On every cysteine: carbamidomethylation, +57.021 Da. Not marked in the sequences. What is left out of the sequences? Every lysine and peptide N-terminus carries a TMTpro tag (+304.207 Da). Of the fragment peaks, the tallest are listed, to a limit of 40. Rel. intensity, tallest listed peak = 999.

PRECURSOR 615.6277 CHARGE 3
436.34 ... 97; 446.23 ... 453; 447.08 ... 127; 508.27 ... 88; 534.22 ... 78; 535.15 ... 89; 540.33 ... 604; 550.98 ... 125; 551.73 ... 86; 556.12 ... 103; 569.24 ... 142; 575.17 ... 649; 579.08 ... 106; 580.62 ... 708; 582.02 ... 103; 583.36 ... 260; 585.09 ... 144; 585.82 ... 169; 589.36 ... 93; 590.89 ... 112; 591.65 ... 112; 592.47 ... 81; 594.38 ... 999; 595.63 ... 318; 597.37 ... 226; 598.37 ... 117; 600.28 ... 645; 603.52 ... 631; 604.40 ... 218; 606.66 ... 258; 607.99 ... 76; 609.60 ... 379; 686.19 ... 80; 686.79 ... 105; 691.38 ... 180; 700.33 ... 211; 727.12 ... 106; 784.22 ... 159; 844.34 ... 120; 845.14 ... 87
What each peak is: 446.23 (y4) | 583.36 (y5) | 727.12 (y7) | 784.22 (y8) | 436.34 (y9++) | 508.27 (y11++) | 551.73 (y12++) | 569.24 (b2) | 700.33 (b12++) | 609.60 (p-H2O+++) | 447.08 (y4 13C)
Potential peptides:
* TYSSSGSSGGSHPSSR, probability 99%
Modified residues: only the fixed ones | Chemical formula: C68[13C]7H118N22[15N]2O30 | Share of listed intensity explained: 22% | Backbone bonds with an ion: 8 of 15

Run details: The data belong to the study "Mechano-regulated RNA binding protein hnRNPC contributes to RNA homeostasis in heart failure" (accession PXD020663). The sample is from Homo sapiens. Protein digestion was performed with trypsin. Mass spectrometer Orbitrap Fusion Lumos, fragmentation CID. Low-resolution MS/MS; allow 0.5 m/z on fragment masses.